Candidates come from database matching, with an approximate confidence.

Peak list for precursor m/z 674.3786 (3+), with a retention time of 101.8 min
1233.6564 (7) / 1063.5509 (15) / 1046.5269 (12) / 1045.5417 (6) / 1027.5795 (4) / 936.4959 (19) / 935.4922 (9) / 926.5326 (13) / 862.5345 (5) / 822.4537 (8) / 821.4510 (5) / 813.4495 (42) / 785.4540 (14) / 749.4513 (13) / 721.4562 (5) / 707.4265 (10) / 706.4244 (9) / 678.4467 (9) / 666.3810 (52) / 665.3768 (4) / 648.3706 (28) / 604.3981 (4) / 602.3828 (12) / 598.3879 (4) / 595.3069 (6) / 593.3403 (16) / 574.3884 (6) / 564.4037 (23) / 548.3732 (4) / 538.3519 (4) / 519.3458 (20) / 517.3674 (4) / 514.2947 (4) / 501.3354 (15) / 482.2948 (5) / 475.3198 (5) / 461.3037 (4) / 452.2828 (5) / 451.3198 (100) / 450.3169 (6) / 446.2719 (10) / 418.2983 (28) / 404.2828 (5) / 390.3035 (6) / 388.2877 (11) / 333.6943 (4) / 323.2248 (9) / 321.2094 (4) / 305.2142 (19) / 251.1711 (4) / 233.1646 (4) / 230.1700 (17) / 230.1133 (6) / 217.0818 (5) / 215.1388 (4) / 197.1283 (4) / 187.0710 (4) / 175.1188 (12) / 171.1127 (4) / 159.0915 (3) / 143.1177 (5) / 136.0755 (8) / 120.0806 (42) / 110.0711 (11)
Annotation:
451.3198: y1
564.4037: y2
678.4467: y3
418.2983: b1
519.3458: b2
666.3810: b3
813.4495: b4
926.5326: b5
1027.5795: b6
501.3354: b2-18
602.3828: b3-64
648.3706: b3-18
749.4513: b4-64
862.5345: b5-64
390.3035: a1
785.4540: a4
197.1283: LT-18 internal
215.1388: LT internal
217.0818: TD internal
120.0806: imm. F
305.2142: tag ion
Best candidate: [TMTpro]-LTM[Oxidation]FLTDSNNIK[TMTpro]
ID confidence: firm
Elemental formula: C77[13C]14H151N17[15N]4O27S; Error: -1.0 ppm; Explained intensity: 60%; Cleavages seen: 9 of 11; Protein's organism: Mus musculus; Observed mass: 2020.114 Da

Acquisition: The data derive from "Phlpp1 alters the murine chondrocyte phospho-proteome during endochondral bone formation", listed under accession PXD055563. Organism(s): Mus musculus. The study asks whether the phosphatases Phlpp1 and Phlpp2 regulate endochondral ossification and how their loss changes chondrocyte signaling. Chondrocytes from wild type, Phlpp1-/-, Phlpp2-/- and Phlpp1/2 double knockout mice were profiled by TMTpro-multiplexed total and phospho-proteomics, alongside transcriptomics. Conditions of this sample: material: chondrocytes; extract: total protein (unenriched); fraction: 05. Digestion was done with trypsin. Data acquired on Orbitrap Fusion Lumos.